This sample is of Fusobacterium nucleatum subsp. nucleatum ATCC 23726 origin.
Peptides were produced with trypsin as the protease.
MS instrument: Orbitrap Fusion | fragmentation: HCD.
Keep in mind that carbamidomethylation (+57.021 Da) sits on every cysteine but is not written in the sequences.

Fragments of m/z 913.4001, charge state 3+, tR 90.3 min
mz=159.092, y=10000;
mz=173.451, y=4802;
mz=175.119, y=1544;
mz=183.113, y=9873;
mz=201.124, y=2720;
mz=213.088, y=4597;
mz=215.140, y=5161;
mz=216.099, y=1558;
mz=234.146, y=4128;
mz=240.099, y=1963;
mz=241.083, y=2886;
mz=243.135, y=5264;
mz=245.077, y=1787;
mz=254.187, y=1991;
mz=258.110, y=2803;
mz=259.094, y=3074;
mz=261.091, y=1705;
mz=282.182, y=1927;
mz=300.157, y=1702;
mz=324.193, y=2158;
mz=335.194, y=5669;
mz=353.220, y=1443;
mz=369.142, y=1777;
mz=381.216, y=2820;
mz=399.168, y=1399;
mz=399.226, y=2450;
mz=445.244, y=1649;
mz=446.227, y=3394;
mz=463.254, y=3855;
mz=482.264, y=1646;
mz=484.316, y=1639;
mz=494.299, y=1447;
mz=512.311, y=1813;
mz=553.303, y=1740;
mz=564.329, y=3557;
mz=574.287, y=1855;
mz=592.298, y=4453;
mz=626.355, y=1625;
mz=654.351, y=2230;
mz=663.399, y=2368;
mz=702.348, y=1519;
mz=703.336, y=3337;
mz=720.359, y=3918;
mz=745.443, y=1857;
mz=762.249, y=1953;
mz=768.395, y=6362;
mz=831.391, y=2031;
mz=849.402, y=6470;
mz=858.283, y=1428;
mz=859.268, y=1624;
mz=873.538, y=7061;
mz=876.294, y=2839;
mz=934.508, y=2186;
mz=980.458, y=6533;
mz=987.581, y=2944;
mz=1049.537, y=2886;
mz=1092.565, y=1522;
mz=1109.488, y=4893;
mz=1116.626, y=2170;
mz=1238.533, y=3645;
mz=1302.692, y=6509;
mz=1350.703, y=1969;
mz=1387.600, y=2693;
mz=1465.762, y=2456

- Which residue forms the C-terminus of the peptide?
  K, that is, lysine.

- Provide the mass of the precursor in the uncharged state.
  It is 2737.178 Da, since (m/z − 1.00728) × 3 gives that value.

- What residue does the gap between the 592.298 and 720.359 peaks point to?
  The spacing comes out at 128.061. That corresponds to glutamine (Q), residue mass 128.059.

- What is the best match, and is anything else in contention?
  ELVGINTGDDEEDIEEMEQEQTSK
Estimated probability: 0.99

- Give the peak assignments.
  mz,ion
215.140,a2
216.099,int. NT
234.146,y2
240.099,int. EQ-H2O
241.083,int. EE-H2O
243.135,b2
245.077,int. DE
258.110,int. EQ
259.094,int. EE
261.091,int. EM
324.193,b3-H2O
335.194,y3
381.216,b4-H2O
399.226,b4
445.244,y4-H2O
446.227,y4-NH3
463.254,y4
484.316,a5
494.299,b5-H2O
512.311,b5
574.287,y5-H2O
592.298,y5
626.355,b6
702.348,y6-H2O
703.336,y6-NH3
720.359,y6
831.391,y7-H2O
849.402,y7
1109.488,y9
1238.533,y10
1387.600,b13

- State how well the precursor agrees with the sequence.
  Error in ppm: +0.9 (calculated m/z 913.3993).